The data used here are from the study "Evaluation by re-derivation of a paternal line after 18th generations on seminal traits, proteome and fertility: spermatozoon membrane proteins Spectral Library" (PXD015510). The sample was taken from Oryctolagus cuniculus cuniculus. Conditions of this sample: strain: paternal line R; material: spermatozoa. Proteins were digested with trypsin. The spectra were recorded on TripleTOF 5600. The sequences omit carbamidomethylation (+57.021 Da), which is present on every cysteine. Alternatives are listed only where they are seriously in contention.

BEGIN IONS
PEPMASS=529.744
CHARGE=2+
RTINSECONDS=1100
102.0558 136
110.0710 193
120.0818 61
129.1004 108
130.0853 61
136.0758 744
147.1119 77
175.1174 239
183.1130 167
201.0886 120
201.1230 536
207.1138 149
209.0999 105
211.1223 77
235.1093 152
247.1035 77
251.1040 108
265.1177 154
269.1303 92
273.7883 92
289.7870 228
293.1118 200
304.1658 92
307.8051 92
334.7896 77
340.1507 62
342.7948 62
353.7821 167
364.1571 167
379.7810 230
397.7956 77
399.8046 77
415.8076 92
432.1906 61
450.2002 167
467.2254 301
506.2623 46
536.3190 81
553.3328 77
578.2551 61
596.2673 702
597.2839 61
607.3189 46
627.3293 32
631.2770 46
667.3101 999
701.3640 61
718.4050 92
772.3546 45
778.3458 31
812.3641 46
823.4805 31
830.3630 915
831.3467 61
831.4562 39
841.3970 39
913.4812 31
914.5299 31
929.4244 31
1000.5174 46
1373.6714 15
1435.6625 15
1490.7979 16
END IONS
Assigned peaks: 175.1174 -> y(1); 304.1658 -> y(2); 467.2254 -> y(3); 596.2673 -> y(4); 667.3101 -> y(5); 830.3630 -> y(6); 929.4244 -> y(7); 450.2002 -> y(3)-NH3; 578.2551 -> y(4)-H2O; 812.3641 -> y(6)-H2O; 102.0558 -> a(1); 201.1230 -> a(2); 201.0886 -> int. AE; 207.1138 -> int. YA-CO; 235.1093 -> int. YA; 265.1177 -> int. EY-CO; 293.1118 -> int. EY; 136.0758 -> imm Y
Possible identities: {"EVYAEYER": "almost certain, 99%"}
Molecular formula: C47H67N11O17
Cleavages seen: 7 of 7
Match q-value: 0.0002
Source protein: Angiopoietin 4 (ANGPT4, G1TZR4)
Residues: 373-380
Species: Oryctolagus cuniculus